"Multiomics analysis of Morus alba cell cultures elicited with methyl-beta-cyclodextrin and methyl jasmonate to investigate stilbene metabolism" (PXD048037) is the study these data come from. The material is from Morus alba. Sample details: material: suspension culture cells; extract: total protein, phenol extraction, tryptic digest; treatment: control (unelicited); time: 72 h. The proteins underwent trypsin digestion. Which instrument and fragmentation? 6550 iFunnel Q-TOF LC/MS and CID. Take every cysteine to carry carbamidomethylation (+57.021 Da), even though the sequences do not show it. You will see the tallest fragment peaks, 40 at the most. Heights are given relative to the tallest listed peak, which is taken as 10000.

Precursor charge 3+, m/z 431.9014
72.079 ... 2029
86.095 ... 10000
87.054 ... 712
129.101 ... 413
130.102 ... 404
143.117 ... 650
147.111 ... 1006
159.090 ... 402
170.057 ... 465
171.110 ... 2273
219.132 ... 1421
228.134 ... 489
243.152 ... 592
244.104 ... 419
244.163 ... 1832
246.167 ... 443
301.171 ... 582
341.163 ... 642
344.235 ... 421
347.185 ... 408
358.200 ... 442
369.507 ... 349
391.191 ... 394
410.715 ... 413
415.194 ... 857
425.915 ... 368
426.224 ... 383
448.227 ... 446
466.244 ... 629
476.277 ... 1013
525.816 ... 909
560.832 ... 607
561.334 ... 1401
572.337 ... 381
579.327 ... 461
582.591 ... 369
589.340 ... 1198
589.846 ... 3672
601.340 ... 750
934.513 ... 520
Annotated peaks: 391.191 y3 | 601.340 y5 | 301.171 y5++ | 466.244 b5 | 579.327 b6 | 347.185 b7++ | 448.227 b5-H2O | 426.224 p-NH3+++ | 72.079 immonium V | 86.095 immonium L/I
Candidate sequences:
  AHAVSINPLDTR - 0.90
PTMs: none
Elemental formula: C55H92N18O18
Theoretical neutral mass: 1292.6837 Da
Intensity explained: 39%
From protein: Reticulon-4-interacting protein 1 (L484_012169, W9RFJ4)
Neutral mass: 1292.682 Da
Residues the ladder does not order: A1-S5, P8-L9, D10-R12